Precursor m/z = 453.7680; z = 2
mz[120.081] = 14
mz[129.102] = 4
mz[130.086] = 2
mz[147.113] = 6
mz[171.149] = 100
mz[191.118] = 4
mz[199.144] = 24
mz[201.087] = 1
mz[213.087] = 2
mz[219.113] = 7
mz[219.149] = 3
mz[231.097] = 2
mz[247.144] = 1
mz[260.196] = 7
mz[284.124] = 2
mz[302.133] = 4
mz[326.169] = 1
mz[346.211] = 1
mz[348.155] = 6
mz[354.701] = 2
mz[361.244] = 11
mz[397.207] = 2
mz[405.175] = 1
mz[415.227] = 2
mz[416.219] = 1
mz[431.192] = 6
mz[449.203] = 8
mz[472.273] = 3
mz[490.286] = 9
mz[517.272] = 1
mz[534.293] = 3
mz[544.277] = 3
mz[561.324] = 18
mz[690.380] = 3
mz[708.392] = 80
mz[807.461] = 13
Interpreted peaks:
Imm-F	120.081
y1-H2O	129.102
y1-NH3	130.086
y1	147.113
a2	171.149
FA-CO internal	191.118
b2	199.144
AE internal	201.087
ET-H2O internal	213.087
FA internal	219.113
VF-CO internal	219.149
ET internal	231.097
VF internal	247.144
y2	260.196
AET-H2O internal	284.124
AET internal	302.133
b3	346.211
FAE internal	348.155
y6^2	354.701
y3	361.244
FAET internal	449.203
y4-H2O	472.273
y4	490.286
y5	561.324
y6-H2O	690.380
y6	708.392
y7	807.461
Match: VVFAETLK (prob. 0.99)
Mods: none
Chemical formula: C43H71N9O12
Mass error: -0.9 ppm
Intensity explained: 94%
Cleavages seen: 7 of 7
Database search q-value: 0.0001
Organism: Dicentrarchus labrax
Measured neutral mass: 905.521 Da

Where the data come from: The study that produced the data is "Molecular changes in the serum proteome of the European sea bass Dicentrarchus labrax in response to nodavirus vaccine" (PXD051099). Sample species: Dicentrarchus labrax. Sample details: material: blood serum. Digest: trypsin. Note that the instrument was Orbitrap Exploris 480.